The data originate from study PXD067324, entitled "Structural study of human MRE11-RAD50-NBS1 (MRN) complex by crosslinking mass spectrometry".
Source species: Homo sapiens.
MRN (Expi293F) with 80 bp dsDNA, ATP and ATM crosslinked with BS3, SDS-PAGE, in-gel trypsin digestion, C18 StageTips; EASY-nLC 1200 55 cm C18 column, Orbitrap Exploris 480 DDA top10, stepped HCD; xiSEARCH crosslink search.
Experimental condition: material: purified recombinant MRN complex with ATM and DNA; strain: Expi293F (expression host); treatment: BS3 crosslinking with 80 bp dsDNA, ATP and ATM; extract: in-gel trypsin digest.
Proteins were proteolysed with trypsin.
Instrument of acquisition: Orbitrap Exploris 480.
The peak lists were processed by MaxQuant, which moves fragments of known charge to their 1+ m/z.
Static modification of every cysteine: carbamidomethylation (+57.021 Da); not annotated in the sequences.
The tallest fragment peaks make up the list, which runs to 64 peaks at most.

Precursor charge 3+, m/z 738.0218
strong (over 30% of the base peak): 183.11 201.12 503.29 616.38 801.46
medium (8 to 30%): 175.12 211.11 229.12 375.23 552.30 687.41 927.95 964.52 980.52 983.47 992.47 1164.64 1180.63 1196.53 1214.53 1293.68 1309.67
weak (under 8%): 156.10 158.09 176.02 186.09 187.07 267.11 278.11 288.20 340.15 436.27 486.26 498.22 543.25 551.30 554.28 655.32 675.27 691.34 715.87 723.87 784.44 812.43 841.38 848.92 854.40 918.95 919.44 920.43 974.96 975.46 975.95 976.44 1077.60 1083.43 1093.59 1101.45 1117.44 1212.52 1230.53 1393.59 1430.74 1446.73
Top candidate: EVEGTSYH[Oxidation]ESLYNALQSLR
Probability: 65%
Runners-up: n/a
Precursor neutral mass: 2211.044 Da
Marked peaks: y(1)-NH3 (158.09); y(1) (175.12); internal NA (186.09); internal EG (187.07); a(2) (201.12); b(2)-H2O (211.11); b(2) (229.12); internal YN (278.11); y(2) (288.20); b(3)-H2O (340.15); y(3) (375.23); y(4)-NH3 (486.26); b(5)-H2O (498.22); y(4) (503.29); y(5) (616.38); y(6) (687.41); y(12)++ (723.87); y(7) (801.46); y(14)++ (848.92); y(16)-H2O++ (918.95); y(16)-NH3++ (919.44); y(16)++ (927.95); y(8) (964.52); y(17)-H2O++ (983.47); y(17)++ (992.47); y(9) (1077.60); b(10)-H2O (1117.44); y(10) (1164.64); b(11)-H2O (1230.53); y(11) (1293.68); b(12)-H2O (1393.59); y(12) (1446.73)